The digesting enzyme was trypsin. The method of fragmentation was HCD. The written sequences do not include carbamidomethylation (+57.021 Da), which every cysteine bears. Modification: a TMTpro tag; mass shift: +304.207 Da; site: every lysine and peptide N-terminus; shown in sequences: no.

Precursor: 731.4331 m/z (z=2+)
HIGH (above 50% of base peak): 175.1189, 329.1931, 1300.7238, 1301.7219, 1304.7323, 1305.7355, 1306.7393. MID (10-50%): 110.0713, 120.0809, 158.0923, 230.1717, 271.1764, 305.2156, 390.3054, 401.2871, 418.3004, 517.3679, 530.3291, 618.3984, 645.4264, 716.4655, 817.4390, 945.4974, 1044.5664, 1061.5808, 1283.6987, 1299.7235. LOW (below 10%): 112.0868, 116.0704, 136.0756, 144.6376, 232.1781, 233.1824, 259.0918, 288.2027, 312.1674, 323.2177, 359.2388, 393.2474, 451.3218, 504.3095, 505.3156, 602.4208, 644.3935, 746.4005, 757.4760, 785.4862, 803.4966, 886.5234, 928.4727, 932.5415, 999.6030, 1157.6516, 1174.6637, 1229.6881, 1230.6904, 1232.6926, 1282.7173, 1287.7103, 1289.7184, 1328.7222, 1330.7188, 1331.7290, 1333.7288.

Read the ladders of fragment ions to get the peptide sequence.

Taking the precursor at m/z 731.4331 with its charge of 2+, we get a neutral mass of 1460.852 Da.

Reading from the C-terminal end, the y series starts at water plus a proton (19.018):
y1 175.1189: +156.1011 = R
y2 288.2027: +113.0838 = L/I
y3 401.2871: +113.0844 = L/I
y4 530.3291: +129.0420 = E
y6 746.4005: +216.0714 = a gap (could be D + T, or E + S, in either order)
y7 817.4390: +71.0385 = A
y8 945.4974: +128.0584 = Q
y9 1044.5664: +99.0690 = V
Beyond the last y ion, up to the whole peptide (MH+): 417.29 = L/I with the terminal +304.21

From a start of one proton (1.007), the b ions read from the N-terminal end:
b1 418.3004: +417.2931 = L/I with the terminal +304.21
b2 517.3679: +99.0675 = V
b3 645.4264: +128.0585 = Q
b4 716.4655: +71.0391 = A
b5 803.4966: +87.0311 = S
b6 932.5415: +129.0449 = E
b7 1061.5808: +129.0393 = E
b8 1174.6637: +113.0829 = L/I
The gap from the last b ion to the whole peptide (MH+, less water) is 269.18, which corresponds to a gap (could be L/I + R, in either order)

matched_peptide = LVQASEELLR; calculated_mass = 1460.852 Da. These steps cannot tell L from I.

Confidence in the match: secure
Peak labels: {"R-NH3 immonium": 112.0868, "y1-NH3": 158.0923, "y1": 175.1189, "y2-NH3": 271.1764, "y2": 288.2027, "cleaved tag": 305.2156, "a1": 390.3054, "y3": 401.2871, "b1": 418.3004, "b2": 517.3679, "y4": 530.3291, "b3": 645.4264, "b4": 716.4655, "y6": 746.4005, "b5-H2O": 785.4862, "b5": 803.4966, "y7": 817.4390, "y8-NH3": 928.4727, "b6": 932.5415, "y8": 945.4974, "y9": 1044.5664, "b7": 1061.5808, "b8-NH3": 1157.6516, "b8": 1174.6637}